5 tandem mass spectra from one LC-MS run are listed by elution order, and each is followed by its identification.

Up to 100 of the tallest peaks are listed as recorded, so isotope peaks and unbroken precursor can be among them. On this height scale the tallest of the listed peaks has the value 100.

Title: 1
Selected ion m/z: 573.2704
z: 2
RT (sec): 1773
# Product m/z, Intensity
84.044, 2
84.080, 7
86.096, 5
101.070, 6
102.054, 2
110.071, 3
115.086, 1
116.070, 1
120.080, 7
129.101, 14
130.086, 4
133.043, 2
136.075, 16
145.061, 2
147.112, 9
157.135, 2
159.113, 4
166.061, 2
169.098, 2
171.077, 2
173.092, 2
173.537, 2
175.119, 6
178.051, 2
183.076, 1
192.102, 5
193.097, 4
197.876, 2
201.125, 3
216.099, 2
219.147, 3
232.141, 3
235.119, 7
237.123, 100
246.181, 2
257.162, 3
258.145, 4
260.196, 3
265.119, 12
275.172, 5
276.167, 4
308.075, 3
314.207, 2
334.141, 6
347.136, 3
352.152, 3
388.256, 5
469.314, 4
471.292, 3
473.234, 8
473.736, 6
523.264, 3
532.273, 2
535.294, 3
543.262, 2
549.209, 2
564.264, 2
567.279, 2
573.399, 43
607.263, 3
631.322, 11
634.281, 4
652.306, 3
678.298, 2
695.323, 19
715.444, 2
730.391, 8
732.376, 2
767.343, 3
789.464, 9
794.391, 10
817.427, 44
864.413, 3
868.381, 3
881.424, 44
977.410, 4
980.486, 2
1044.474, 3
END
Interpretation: TYSVC[Carbamidomethyl]M[Oxidation]LQK (99%)
Matched peaks: {"84.044": "immonium Q-NH3", "84.080": "immonium K-NH3", "86.096": "immonium L/I", "101.070": "immonium Q", "129.101": "y1-H2O", "130.086": "y1-NH3", "133.043": "immonium C(cam)", "136.075": "immonium Y", "147.112": "y1", "237.123": "a2", "257.162": "y2-H2O", "258.145": "y2-NH3", "265.119": "b2", "275.172": "y2", "308.075": "C[Carbamidomethyl]M[Oxidation] internal", "334.141": "b3-H2O", "352.152": "b3", "388.256": "y3", "471.292": "y4-CH4SO", "535.294": "y4", "564.264": "parent-H2O^2", "631.322": "y5-CH4SO", "678.298": "y5-NH3", "695.323": "y5", "730.391": "y6-CH4SO", "794.391": "y6", "817.427": "y7-CH4SO", "881.424": "y7", "980.486": "y8-CH4SO"}

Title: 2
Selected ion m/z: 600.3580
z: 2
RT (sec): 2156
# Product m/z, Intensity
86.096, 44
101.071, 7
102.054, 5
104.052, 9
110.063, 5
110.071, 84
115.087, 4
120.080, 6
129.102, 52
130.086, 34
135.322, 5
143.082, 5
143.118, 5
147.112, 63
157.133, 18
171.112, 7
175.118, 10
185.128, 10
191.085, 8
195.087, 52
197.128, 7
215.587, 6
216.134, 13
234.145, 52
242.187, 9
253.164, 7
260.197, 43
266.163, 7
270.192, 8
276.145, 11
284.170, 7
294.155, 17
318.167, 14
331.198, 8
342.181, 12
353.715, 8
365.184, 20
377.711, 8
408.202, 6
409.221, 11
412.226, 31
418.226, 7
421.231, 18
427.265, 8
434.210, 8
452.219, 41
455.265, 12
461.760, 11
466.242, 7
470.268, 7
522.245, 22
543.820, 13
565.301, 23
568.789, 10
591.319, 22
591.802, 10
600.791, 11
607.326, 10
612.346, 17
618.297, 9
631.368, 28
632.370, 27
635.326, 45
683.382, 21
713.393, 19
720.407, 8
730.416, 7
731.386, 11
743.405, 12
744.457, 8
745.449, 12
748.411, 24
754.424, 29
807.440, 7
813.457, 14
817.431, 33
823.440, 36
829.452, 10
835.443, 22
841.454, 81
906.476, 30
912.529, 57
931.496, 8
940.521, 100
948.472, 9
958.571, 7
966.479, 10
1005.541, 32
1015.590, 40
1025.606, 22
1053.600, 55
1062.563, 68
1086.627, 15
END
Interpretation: LRAEAAAASVLK (99%)
Matched peaks: {"86.096": "immonium L/I", "102.054": "immonium E", "129.102": "y1-H2O", "130.086": "y1-NH3", "147.112": "y1", "242.187": "y2-H2O", "253.164": "b2-NH3", "260.197": "y2", "270.192": "b2", "377.711": "b8^2", "412.226": "b9-H2O^2", "421.231": "b9^2", "461.760": "b10-H2O^2", "470.268": "b4", "543.820": "y11^2", "612.346": "b6", "683.382": "b7", "754.424": "b8", "813.457": "a9", "823.440": "b9-H2O", "841.454": "b9", "912.529": "a10", "940.521": "b10", "1025.606": "a11", "1053.600": "b11", "1086.627": "y11"}
Likely also present: HGVNNLLSMSK/2 at m/z 600.31, with b2 195.087, y2 234.145, b3 294.155, y3 365.184, b4 408.202, y4 452.219, b5 522.245, y5 565.301, b6 635.326, b7 748.411, b8 835.443, y8 906.476, b9 966.479, y9 1005.541, y10 1062.563

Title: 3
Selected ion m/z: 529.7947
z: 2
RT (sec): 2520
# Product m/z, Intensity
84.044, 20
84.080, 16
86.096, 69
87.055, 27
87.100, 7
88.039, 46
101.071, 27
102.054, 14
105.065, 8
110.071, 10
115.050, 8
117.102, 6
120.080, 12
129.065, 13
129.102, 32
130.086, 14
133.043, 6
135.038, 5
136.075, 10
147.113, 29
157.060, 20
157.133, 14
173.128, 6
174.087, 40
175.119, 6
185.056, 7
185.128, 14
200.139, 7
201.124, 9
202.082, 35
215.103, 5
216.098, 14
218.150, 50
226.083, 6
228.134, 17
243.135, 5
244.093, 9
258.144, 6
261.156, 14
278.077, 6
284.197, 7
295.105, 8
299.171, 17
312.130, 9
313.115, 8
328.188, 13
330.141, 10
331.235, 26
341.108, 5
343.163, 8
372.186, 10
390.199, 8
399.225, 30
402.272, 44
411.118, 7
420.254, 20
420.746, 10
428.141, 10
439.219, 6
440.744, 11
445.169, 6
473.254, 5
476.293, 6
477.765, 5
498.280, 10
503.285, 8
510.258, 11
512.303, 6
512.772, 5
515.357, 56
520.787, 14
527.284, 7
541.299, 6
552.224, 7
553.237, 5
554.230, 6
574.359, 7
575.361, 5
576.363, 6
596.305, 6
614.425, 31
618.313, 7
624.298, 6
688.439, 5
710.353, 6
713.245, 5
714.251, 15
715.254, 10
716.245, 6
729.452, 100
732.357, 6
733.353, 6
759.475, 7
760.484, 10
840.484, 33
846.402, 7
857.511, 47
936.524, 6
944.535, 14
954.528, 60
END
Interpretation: NSQDVLAIAK (99%)
Matched peaks: {"84.044": "immonium Q-NH3", "84.080": "immonium K-NH3", "86.096": "immonium L/I", "87.055": "a1", "87.100": "immonium L/I 13C", "88.039": "immonium D", "101.071": "immonium Q", "129.102": "y1-H2O", "130.086": "y1-NH3", "147.113": "y1", "157.133": "LA-CO internal", "174.087": "a2", "185.056": "b2-NH3", "185.128": "LA internal", "200.139": "y2-H2O", "201.124": "y2-NH3", "202.082": "b2", "215.103": "DV internal", "216.098": "SQ internal", "218.150": "y2", "244.093": "QD internal", "284.197": "VLA internal", "312.130": "b3-H2O", "313.115": "b3-NH3", "328.188": "DVL internal", "330.141": "b3", "331.235": "y3", "343.163": "QDV internal", "399.225": "DVLA internal", "402.272": "y4", "420.254": "y8-H2O^2", "420.746": "y8-NH3^2", "428.141": "b4-NH3", "445.169": "b4", "515.357": "y5", "520.787": "parent-H2O^2", "614.425": "y6", "710.353": "b7-H2O", "729.452": "y7", "840.484": "y8-NH3", "857.511": "y8", "944.535": "y9"}

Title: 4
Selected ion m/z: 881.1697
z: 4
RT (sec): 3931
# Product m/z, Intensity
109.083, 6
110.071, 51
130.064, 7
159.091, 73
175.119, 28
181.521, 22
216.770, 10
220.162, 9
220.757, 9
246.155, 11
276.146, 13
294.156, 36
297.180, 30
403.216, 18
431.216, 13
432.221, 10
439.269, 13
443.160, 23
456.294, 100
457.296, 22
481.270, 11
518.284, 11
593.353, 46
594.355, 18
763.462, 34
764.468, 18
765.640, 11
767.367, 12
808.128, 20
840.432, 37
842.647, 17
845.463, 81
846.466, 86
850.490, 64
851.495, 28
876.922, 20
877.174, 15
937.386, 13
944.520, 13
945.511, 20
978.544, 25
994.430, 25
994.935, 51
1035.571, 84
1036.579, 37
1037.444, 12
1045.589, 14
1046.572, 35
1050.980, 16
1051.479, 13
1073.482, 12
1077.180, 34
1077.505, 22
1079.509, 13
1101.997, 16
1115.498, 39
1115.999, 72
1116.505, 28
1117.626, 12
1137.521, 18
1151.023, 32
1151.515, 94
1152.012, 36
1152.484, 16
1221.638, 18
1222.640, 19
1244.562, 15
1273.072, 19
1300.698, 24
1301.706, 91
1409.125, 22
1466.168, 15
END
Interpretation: VGHHSTSDDSFQYRPSGELEAWGQSGIHPIAR (90%)
Matched peaks: {"110.071": "immonium H", "159.091": "immonium W", "175.119": "y1", "246.155": "y2", "276.146": "b3-H2O", "294.156": "b3", "297.180": "y5^2", "431.216": "b4", "439.269": "y4-NH3", "456.294": "y4", "457.296": "y4 13C", "481.270": "y9-NH3^2", "518.284": "y10^2", "593.353": "y5", "594.355": "y5 13C", "763.462": "y7", "764.468": "y7 13C", "850.490": "y8", "851.495": "y8 13C", "876.922": "parent-NH3^4", "877.174": "parent-NH3^4 13C", "978.544": "y9", "994.430": "b18^2", "994.935": "b18^2 13C", "1035.571": "y10", "1036.579": "y10 13C", "1050.980": "b19^2", "1051.479": "b19^2 13C", "1115.498": "b20^2", "1115.999": "b20^2 13C", "1116.505": "b20^2 13C2", "1151.023": "b21^2", "1152.484": "b11-H2O", "1221.638": "y11", "1222.640": "y11 13C"}

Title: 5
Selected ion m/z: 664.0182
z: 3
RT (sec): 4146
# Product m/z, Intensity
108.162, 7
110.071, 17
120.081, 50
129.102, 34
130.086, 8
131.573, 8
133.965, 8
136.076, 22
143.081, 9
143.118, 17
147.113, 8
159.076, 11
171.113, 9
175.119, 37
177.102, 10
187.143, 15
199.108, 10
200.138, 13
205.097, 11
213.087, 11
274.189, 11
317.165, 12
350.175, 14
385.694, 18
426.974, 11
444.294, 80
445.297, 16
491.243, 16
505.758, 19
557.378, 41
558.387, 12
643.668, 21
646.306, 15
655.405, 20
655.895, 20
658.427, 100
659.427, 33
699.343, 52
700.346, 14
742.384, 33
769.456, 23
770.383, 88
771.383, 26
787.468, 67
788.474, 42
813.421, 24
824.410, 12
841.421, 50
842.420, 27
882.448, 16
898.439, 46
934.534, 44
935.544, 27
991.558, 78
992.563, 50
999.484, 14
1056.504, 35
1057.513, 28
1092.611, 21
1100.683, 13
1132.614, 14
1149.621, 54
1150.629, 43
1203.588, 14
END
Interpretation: GRIEENAAGTGFETIGLVR (99%)
Matched peaks: {"120.081": "immonium F", "143.081": "AA internal", "143.118": "IG-CO internal", "159.076": "GT internal", "171.113": "IG internal", "175.119": "y1", "177.102": "GF-CO internal", "205.097": "GF internal", "274.189": "y2", "350.175": "b6^2", "385.694": "b7^2", "444.294": "y4", "445.297": "y4 13C", "491.243": "b10-H2O^2", "557.378": "y5", "658.427": "y6", "659.427": "y6 13C", "699.343": "b6", "700.346": "b6 13C", "742.384": "a7", "769.456": "y7-H2O", "770.383": "b7", "771.383": "b7 13C", "787.468": "y7", "788.474": "y7 13C", "813.421": "a8", "841.421": "b8", "842.420": "b8 13C", "898.439": "b9", "934.534": "y8", "935.544": "y8 13C", "991.558": "y9", "992.563": "y9 13C", "999.484": "b10", "1056.504": "b11", "1057.513": "b11 13C", "1092.611": "y10", "1132.614": "y11-NH3", "1149.621": "y11", "1150.629": "y11 13C", "1203.588": "b12"}

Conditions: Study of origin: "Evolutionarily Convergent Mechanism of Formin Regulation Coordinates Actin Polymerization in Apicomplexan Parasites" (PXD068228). Sample: Toxoplasma gondii ME49. The study asks how formin 1 (FRM1) in Toxoplasma gondii is positioned at the parasite apex and regulated during the switch from intracellular replication to motility. Proteins bound to beads, likely co-purifying with FRM1, were identified by mass spectrometry; this revealed a complex with a protein methyltransferase. The sample: strain: ME49; extract: in-gel tryptic digest. Digestion protease: trypsin. Measured on Orbitrap Eclipse.